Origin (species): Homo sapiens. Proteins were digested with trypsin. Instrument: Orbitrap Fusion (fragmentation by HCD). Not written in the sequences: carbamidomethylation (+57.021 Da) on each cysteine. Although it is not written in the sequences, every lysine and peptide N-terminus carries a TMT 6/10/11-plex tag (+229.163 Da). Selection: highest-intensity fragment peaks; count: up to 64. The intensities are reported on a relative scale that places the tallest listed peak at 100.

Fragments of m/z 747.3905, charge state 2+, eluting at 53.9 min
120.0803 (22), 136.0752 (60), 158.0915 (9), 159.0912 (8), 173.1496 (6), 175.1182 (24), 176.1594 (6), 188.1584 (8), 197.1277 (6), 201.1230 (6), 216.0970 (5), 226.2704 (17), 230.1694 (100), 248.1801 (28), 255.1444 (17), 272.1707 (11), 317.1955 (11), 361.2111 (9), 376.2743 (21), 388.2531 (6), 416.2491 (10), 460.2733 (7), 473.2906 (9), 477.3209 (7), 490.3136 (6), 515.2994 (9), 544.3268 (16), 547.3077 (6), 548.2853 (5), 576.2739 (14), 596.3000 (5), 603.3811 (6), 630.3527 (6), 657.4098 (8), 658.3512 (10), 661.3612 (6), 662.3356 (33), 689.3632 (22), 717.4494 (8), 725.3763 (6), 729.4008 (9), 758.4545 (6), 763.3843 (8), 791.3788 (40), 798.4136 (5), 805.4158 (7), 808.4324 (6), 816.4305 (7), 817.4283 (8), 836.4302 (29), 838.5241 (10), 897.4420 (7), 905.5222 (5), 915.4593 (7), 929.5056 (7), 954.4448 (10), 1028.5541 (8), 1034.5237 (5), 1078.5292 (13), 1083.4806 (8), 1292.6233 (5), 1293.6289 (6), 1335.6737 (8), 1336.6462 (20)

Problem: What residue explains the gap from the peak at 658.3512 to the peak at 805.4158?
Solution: That is a gap of 147.0646, so it matches phenylalanine (F) (residue mass 147.0684).

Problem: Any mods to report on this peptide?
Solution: No.

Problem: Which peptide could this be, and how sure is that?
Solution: WCLFPTSTPR (prob. 99%)

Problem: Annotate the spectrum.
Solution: 120.0803 = imm F, 158.0915 = y1-NH3+, 159.0912 = imm W, 175.1182 = y1+, 230.1694 = whole tag, 255.1444 = y2-NH3+, 272.1707 = y2+, 388.2531 = a1+, 416.2491 = b1+, 548.2853 = a2+, 576.2739 = b2+, 658.3512 = y6+, 661.3612 = a3+, 689.3632 = b3+, 805.4158 = y7+, 808.4324 = a4+, 836.4302 = b4+, 915.4593 = b5-H2O+, 1034.5237 = b6+, 1078.5292 = y9+

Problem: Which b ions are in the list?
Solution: b1, b2, b3, b4 and b6.